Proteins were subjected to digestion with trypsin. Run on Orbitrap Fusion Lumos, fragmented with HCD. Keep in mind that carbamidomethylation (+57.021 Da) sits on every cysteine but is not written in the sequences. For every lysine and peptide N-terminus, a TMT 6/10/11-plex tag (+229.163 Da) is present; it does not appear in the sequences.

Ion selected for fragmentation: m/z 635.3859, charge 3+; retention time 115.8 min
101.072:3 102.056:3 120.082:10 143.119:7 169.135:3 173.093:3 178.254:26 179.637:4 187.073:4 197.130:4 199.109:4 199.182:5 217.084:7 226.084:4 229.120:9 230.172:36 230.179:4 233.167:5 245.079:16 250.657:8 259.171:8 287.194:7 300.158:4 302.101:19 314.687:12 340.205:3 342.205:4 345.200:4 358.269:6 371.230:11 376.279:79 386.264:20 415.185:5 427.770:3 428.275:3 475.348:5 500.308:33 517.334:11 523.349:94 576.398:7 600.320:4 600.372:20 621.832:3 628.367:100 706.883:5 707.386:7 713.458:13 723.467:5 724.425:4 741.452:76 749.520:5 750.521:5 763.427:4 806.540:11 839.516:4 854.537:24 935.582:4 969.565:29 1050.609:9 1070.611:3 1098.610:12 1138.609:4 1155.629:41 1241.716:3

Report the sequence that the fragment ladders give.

For precursor m/z 635.3859 and charge 3+: neutral mass 1903.136 Da.

The y ladder begins at 19.018 (water plus a proton) and is read from the C-terminus:
y1 376.279: +357.261 = K(+229.16)
y2 523.349: +147.070 = F
y4 749.520: +226.171 = possibly L/I + L/I
y5 806.540: +57.020 = G
y6 935.582: +129.042 = E
y7 1050.609: +115.027 = D
Last y -> MH+ (whole peptide): 853.53 = a gap (residues unknown)

Starting from a proton (1.007), the b series reads from the N-terminus:
b1 287.194: +286.187 = G with the terminal +229.16
b2 386.264: +99.070 = V
b3 500.308: +114.044 = N
b4 628.367: +128.059 = Q
b5 741.452: +113.085 = L/I
b6 854.537: +113.085 = L/I
b7 969.565: +115.028 = D
b8 1098.610: +129.045 = E
b9 1155.629: +57.019 = G

Putting the steps together: GVNQLLDEG(226.171 Da)FK. This is not a full sequence. Mass does not tell L from I, so L stands for either.

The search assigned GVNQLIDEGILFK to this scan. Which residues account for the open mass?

The gap of 226.171 is IL, calculated 226.168.
The whole peptide comes to 1903.118 Da, against 1903.136 measured.

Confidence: very high
What each peak is: Imm-Q at 101.072 | Imm-E at 102.056 | Imm-F at 120.082 | internal-EG at 187.073 | internal-DE-CO at 217.084 | internal-ID at 229.120 | whole tag at 230.172 | internal-DE at 245.079 | b1 at 287.194 | internal-EGI at 300.158 | internal-DEG at 302.101 | internal-LID at 342.205 | a2 at 358.269 | y1 at 376.279 | b2 at 386.264 | internal-IDEG at 415.185 | b3 at 500.308 | y2 at 523.349 | a4 at 600.372 | b4 at 628.367 | a5 at 713.458 | b5-NH3 at 724.425 | b5 at 741.452 | y4 at 749.520 | y5 at 806.540 | b6 at 854.537 | y6 at 935.582 | b7 at 969.565 | y7 at 1050.609 | a8 at 1070.611 | b8 at 1098.610 | b9-NH3 at 1138.609 | b9 at 1155.629